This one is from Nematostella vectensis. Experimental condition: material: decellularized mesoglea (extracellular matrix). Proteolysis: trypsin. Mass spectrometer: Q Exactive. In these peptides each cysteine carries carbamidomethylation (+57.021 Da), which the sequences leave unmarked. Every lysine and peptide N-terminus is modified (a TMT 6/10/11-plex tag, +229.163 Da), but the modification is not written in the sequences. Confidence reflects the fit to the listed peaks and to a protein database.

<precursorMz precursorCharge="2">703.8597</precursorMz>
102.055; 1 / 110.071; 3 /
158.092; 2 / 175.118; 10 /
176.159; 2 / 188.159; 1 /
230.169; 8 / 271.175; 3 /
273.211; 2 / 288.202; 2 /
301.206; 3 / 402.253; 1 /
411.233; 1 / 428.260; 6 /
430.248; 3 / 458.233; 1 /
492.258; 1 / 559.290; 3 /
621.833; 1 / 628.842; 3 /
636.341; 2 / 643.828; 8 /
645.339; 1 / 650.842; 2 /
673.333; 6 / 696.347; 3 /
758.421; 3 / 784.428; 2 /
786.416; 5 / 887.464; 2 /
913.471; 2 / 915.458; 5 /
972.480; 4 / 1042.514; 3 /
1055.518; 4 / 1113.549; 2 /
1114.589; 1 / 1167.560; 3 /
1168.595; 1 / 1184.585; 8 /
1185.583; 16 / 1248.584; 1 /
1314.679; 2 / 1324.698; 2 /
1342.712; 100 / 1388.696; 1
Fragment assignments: 175.118 (y(1) +R); 288.202 (y(2) +I); 492.258 (y(4) +GM(+15.99)); 301.206 (b(1) +A); 430.248 (b(2) +E); 559.290 (b(3) +E); 673.333 (b(4) +N); 786.416 (b(5) +I); 915.458 (b(6) +E); 972.480 (b(7) +G); 158.092 (y(1)-NH3); 271.175 (y(2)-NH3); 428.260 (y(4)-CH4SO); 784.428 (y(7)-CH4SO); 913.471 (y(8)-CH4SO); 1042.514 (y(9)-CH4SO); 1055.518 (b(8)-CH4SO); 1168.595 (b(9)-CH4SO); 273.211 (a(1)); 402.253 (a(2)); 645.339 (a(4)); 758.421 (a(5)); 887.464 (a(6)); 102.055 (immonium E); 230.169 (intact tag)
Assignment: AEENIEGM(+15.99)IR - 99%
Mass error: -1.8 ppm | Intensity explained: 35% | Backbone bonds with an ion: 9 of 9 | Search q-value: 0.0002 | Source protein: Uncharacterized protein (NEMVEDRAFT_v1g63023, A7RM94) | Position in protein: 35-44 | Precursor neutral mass: 1405.705 Da